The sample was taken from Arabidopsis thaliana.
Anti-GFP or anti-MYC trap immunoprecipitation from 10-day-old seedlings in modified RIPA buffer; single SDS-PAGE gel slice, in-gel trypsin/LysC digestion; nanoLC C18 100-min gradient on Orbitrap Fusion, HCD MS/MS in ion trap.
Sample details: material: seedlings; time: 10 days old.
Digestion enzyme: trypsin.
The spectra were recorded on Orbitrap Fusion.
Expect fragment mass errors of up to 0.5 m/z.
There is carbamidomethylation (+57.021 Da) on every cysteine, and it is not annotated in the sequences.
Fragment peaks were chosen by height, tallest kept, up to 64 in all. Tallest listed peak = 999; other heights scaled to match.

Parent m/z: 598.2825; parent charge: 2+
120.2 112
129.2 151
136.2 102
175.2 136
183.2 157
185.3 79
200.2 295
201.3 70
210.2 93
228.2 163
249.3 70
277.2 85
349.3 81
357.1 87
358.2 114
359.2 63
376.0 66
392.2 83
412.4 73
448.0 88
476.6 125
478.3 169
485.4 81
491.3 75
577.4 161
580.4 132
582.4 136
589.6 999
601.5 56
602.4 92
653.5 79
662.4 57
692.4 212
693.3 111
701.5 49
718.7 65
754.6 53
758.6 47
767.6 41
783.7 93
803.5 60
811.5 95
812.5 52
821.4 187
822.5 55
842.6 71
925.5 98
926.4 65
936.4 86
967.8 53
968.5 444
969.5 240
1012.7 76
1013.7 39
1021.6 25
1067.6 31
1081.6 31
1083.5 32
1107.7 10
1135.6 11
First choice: QVFEDVESSR
Probability correct: 0.99
Other possibilities: none in contention
Chemical formula: C50H78N14O20 | Mass error: -1.0 ppm | Share of listed intensity explained: 57% | Bonds covered: 8 of 9 | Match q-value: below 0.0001 | Neutral mass: 1194.550 Da
Ions assigned:
589.6 → parent-H2O 2+
968.5 → y8
200.2 → a2
969.5 → y8 isotope
692.4 → y6
821.4 → y7
478.3 → y4
228.2 → b2
577.4 → y5
175.2 → y1
358.2 → b3-NH3
120.2 → immonium F
693.3 → y6 isotope
210.2 → b2-H2O
357.1 → b3-H2O
349.3 → y3
803.5 → y7-H2O
822.5 → y7 isotope
701.5 → b6-NH3
1067.6 → y9
1021.6 → b9